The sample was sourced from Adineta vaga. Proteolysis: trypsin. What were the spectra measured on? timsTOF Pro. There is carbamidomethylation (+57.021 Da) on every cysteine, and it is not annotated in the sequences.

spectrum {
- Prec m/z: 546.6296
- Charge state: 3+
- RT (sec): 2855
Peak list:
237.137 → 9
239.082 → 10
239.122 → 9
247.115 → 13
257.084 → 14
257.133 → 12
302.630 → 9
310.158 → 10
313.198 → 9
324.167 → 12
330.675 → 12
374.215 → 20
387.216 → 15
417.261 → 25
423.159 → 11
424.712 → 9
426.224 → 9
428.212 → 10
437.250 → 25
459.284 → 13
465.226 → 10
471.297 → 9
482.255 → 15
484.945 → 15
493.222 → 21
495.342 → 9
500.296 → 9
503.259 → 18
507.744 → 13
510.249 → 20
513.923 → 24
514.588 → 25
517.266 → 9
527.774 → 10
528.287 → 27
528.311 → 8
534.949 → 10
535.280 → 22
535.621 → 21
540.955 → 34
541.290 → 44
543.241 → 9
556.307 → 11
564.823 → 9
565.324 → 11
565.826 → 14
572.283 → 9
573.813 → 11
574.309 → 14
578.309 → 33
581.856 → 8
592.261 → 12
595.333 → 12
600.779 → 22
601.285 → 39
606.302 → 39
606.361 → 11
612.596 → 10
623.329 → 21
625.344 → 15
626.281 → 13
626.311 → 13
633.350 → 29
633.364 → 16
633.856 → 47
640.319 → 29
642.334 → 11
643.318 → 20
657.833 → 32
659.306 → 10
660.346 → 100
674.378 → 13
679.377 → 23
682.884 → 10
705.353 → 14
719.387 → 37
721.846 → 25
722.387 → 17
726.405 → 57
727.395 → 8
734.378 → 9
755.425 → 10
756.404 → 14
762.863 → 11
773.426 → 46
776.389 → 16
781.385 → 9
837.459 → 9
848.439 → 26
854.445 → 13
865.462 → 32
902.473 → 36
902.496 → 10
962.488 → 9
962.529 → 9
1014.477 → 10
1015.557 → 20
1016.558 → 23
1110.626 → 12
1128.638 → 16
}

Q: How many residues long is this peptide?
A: 13 residues.

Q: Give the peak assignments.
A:
417.261 y3 +NKR
660.346 y5 +DQ
330.675 y5++
773.426 y6 +L
387.216 y6++
902.473 y7 +E
1015.557 y8 +I
1128.638 y9 +L
564.823 y9++
633.350 y10++ +H
682.884 y11++ +V
726.405 y12++ +S
510.249 b4
623.329 b5 +L
865.462 b7 +IE
528.287 y4-NH3
642.334 y5-H2O
643.318 y5-NH3
755.425 y6-H2O
756.404 y6-NH3
1110.626 y9-H2O
556.307 y9-NH3++
674.378 y11-NH3++
482.255 a4
595.333 a5
837.459 a7
540.955 parent-NH3+++
324.167 internal-SVH
437.250 internal-SVHL
541.290 parent-NH3+++ isotope
565.324 y9++ isotope
565.826 y9++ 2nd isotope
1016.558 y8 isotope

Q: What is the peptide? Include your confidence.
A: WSVHLIELDQNKR, probability 0.99